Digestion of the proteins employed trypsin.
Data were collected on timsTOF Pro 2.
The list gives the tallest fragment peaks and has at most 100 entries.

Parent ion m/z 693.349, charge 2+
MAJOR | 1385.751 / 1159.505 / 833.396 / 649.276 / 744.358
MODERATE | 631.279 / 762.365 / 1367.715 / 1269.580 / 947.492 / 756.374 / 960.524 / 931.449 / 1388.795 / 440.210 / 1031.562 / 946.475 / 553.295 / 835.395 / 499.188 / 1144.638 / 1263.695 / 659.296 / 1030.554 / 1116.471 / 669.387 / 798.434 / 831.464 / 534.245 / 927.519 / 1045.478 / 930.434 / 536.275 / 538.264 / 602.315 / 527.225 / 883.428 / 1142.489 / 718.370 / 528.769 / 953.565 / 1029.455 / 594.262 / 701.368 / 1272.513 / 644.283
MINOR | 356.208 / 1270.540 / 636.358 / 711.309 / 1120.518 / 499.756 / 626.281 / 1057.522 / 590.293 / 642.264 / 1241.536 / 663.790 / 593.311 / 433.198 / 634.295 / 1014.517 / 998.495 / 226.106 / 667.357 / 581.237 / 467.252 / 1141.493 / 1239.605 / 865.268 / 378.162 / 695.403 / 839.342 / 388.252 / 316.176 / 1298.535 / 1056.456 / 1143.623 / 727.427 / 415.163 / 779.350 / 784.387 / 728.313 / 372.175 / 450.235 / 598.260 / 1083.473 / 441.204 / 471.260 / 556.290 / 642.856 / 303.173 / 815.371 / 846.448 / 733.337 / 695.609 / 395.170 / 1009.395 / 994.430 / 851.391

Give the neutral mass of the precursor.
With 1.00728 as the proton mass, (m/z − 1.00728) × 2 = 1384.683 Da.

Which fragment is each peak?
y3 at 433.198; b4 at 440.210; y9-H2O++ at 528.769; y4 at 534.245; b5-NH3 at 536.275; b5 at 553.295; y5 at 649.276; y6-H2O at 744.358; y6 at 762.365; y7-H2O at 815.371; y7 at 833.396; y8 at 946.475; y9-NH3 at 1057.522

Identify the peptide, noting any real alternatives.
(-17.03)-QVTQLAIDTEER (prob. 0.99)
Probably co-isolated: NKLAELEEALQK/2 at m/z 693.38, with y3 at 388.252; b6 at 669.387; b7 at 798.434; y10 at 1143.623